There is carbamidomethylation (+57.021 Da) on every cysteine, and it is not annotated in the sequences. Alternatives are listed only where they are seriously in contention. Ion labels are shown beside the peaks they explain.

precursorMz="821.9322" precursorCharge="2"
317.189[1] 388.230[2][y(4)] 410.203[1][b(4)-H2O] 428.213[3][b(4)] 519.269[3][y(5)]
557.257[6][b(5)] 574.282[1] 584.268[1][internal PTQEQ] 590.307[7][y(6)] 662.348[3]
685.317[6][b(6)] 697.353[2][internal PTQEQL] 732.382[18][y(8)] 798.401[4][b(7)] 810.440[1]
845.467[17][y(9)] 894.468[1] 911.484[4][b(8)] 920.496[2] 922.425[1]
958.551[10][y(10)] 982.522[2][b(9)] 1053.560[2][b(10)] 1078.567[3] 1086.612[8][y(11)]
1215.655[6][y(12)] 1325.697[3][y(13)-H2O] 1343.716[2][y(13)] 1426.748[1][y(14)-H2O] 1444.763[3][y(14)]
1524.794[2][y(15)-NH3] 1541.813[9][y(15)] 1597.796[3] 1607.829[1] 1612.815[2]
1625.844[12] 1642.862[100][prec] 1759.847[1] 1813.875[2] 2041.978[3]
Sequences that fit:
#1 TPTQEQLLAAAMAAAR - firm, 99%
PTMs: none
Calculated monoisotopic mass: 1641.8508 Da
Intensity explained: 85%
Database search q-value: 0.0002
Protein match: Adipocyte enhancer-binding protein 1 (AEBP1, Q8IUX7)
Location: 778-793
Residues the ladder does not order: A13-R16

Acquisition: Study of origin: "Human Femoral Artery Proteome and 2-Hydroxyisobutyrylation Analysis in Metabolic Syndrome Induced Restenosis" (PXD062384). The biological material was derived from Homo sapiens. The peptides result from digestion with trypsin. Data acquired on timsTOF Pro. Note that fragments of known charge are reported as if singly charged.